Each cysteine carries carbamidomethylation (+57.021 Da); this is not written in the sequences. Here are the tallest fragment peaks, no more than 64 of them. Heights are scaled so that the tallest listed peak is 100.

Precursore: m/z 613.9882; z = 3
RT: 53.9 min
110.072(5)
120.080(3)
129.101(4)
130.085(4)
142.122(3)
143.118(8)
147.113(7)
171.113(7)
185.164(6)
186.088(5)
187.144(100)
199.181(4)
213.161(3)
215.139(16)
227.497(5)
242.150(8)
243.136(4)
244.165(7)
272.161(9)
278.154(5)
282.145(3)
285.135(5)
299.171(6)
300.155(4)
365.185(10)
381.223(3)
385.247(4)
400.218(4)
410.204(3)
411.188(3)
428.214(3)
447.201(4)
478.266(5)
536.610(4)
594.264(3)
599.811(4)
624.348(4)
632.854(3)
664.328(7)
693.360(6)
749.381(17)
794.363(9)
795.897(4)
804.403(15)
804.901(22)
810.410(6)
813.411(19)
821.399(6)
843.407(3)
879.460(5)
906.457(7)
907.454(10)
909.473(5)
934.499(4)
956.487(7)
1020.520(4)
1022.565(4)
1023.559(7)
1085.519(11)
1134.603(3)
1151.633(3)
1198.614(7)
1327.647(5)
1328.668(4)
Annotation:
  129.101 y1-H2O
  130.085 y1-NH3
  143.118 int(GL-CO)
  147.113 y1
  171.113 int(GL)
  186.088 int(QG)
  187.144 a2
  215.139 b2
  242.150 int(LQ)
  243.136 int(LE)
  278.154 y2
  282.145 int(GLE-H2O)
  299.171 int(LQG)
  300.155 int(GLE)
  365.185 y3
  400.218 b4
  428.214 int(QGLE)
  478.266 y4
  599.811 y10^2+
  664.328 y11^2+
  693.360 y6
  749.381 y13^2+
  804.403 y7-NH3
  804.901 y14-NH3^2+
  813.411 y14^2+
  906.457 b8
  934.499 y8
  1085.519 y9
  1198.614 y10
  1327.647 y11
Match: TLQGLEIELQSQLSMK with a sodium ion in place of a proton (+21.982 Da) (unlocalised) [low, 45%]; or TIQGLEIELQSQLSMK + a sodium ion in place of a proton (+21.982 Da) (site open) [low, 45%]
These differ only by I and L, which have the same mass.
Observed mass: 1838.943 Da

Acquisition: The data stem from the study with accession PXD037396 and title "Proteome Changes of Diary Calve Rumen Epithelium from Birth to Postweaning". The sample analysed here came from Bos taurus. The sample: strain: Holstein; material: rumen epithelium. Peptides were generated by digestion with trypsin. MS instrument: Q Exactive HF | fragmentation: HCD.